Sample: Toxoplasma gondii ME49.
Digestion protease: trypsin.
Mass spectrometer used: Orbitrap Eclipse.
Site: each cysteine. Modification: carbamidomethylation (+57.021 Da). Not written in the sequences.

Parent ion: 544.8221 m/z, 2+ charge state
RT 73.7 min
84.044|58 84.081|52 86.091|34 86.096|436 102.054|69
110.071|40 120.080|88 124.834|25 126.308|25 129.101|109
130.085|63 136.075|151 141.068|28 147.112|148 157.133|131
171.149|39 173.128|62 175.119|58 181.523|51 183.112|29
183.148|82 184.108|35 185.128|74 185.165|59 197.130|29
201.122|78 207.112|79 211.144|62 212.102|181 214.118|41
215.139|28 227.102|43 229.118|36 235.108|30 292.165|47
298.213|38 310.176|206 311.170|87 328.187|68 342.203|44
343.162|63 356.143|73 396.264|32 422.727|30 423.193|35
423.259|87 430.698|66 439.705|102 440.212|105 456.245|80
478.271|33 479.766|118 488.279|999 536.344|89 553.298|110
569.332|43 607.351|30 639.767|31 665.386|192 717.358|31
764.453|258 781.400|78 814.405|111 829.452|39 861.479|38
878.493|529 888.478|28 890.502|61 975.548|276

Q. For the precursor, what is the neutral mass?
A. A neutral mass of 1087.630 Da follows from (m/z − 1.00728) × 2.

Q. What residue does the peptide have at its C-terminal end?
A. K = lysine.

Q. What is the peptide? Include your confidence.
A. LPNVELLYK
Estimated confidence: confident, 99%
Close rivals: -

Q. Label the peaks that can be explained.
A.
84.044: immonium E-H2O
84.081: immonium K-NH3
86.096: immonium L/I
102.054: immonium E
129.101: y1-H2O
130.085: y1-NH3
136.075: immonium Y
147.112: y1
183.148: a2
184.108: internal PN-CO
201.122: internal VE-CO
211.144: b2
212.102: internal PN
214.118: internal NV
229.118: internal VE
292.165: y2-H2O
310.176: y2
311.170: internal PNV
342.203: internal VEL
343.162: internal NVE
423.259: y3
440.212: internal PNVE
456.245: internal NVEL
479.766: y8-NH3++
488.279: y8++
536.344: y4
553.298: b5
665.386: y5
764.453: y6
878.493: y7
975.548: y8

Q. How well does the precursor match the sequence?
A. Taking 544.8211 as the calculated m/z, the error equals +1.7 ppm.

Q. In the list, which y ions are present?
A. y1, y2, y3, y4, y5, y6, y7 and y8.